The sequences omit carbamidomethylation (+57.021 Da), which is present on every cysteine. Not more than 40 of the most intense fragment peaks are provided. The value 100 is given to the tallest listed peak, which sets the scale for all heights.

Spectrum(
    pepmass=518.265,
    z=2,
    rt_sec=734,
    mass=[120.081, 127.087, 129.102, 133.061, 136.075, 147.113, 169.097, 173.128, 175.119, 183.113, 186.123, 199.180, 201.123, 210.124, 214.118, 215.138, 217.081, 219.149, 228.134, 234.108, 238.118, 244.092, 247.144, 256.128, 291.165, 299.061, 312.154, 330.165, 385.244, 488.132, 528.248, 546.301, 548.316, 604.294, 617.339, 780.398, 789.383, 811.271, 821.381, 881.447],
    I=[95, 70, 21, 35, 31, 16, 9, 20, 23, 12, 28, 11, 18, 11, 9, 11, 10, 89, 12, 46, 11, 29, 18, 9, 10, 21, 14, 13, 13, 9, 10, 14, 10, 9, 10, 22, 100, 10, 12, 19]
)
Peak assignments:
| m/z | ion |
|---|---|
| 175.119 | y(1) |
| 546.301 | y(6) |
| 789.383 | y(9) |
| 247.144 | b(2) |
| 219.149 | a(2) |
| 214.118 | internal VGG |
| 228.134 | internal AGV |
| 244.092 | internal GGE |
| 120.081 | immonium F |
Call: FVGGESAGVGR (prob. 90%)
PTMs: none | Formula: C44H70N14O15 | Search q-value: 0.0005 | Order not fixed by the main ion series: F1-V2, G3-E5, S6-G10

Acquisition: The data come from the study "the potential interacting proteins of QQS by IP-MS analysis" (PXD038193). The biological material was derived from Arabidopsis thaliana. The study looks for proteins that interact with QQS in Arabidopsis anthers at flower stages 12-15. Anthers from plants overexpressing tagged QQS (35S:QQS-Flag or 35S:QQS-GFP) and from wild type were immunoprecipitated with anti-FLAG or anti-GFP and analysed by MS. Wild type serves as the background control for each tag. The enzyme used for digestion was trypsin. MS2 spectra: HCD, acquired on LTQ.